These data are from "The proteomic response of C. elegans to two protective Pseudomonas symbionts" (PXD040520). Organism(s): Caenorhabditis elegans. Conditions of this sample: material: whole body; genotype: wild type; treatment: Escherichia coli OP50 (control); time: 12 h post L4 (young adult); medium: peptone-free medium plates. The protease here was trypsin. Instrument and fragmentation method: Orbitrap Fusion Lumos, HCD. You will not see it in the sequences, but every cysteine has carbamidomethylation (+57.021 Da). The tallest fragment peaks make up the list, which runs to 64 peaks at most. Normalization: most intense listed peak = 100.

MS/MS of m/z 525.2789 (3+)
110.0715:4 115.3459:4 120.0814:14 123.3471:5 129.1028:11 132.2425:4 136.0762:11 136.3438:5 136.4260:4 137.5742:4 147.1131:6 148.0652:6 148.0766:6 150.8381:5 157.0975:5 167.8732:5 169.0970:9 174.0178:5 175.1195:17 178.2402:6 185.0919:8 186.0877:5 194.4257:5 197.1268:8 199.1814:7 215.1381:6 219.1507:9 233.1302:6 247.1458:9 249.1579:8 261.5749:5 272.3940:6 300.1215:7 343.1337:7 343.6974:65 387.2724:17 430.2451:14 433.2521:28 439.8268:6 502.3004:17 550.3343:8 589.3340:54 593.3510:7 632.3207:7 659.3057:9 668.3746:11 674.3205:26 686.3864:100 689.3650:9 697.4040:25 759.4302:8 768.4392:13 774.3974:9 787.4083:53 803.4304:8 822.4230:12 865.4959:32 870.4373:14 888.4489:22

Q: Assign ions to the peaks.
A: y1 = 175.1195, y3 = 387.2724, y4 = 502.3004, y5 = 589.3340, y6 = 686.3864, y6^2+ = 343.6974, b4 = 430.2451, b6 = 674.3205, b7 = 787.4083, b8 = 888.4489, y6-H2O = 668.3746, b8-H2O = 870.4373, int PS-CO = 157.0975, int PS = 185.0919, int LT = 215.1381, int PSD = 300.1215, int PGFDEL = 659.3057, imm F = 120.0814

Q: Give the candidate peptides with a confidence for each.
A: KPGFDELTPSDIVR, near certain, 99%